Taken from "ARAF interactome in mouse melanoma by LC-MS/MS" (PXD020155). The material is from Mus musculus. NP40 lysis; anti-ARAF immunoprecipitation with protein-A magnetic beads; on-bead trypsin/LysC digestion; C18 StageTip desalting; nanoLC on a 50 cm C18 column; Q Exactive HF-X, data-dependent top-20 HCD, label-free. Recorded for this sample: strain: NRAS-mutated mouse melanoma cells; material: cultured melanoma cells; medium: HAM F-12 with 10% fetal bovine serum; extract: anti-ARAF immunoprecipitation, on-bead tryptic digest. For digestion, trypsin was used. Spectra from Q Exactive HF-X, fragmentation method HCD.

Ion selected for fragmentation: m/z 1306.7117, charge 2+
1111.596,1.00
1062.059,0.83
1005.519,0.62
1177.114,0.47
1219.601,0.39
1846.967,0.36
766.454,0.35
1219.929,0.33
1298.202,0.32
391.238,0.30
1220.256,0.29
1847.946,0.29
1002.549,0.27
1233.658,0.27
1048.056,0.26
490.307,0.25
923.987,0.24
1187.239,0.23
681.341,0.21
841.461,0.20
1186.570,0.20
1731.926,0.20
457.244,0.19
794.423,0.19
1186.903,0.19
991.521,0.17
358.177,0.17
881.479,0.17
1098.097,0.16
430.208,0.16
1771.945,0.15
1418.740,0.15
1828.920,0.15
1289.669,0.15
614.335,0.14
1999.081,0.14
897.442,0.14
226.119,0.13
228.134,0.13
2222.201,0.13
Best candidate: AGVMALANLLQIQRHDDYLVMLK - 0.99
Mods: none
Chemical formula: C116H194N32O32S2
Precursor error: +4.2 ppm
Intensity explained: 63%
Bonds covered: 12 of 22
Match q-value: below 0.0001
Species: Mus musculus
Order taken from the database: A1-V3, M4-A5, L6-A7, N8-L9, L10-Q13, R14-D16
Peak identities:
| m/z | ion |
|---|---|
| 1111.596 | b20 2+ |
| 1062.059 | b19 2+ |
| 1005.519 | b18 2+ |
| 1177.114 | b21 2+ |
| 1846.967 | b17 |
| 766.454 | y6 |
| 1298.202 | precursor-NH3 2+ |
| 391.238 | y3 |
| 1233.658 | b22 2+ |
| 490.307 | y4 |
| 923.987 | b17 2+ |
| 841.461 | b9 |
| 1731.926 | b16 |
| 991.521 | y16-NH3 2+ |
| 881.479 | y7 |
| 430.208 | b5 |
| 1771.945 | y14 |
| 1289.669 | y10 |
| 614.335 | b7 |
| 1999.081 | y16 |
| 228.134 | b3 |
| 2222.201 | b20 |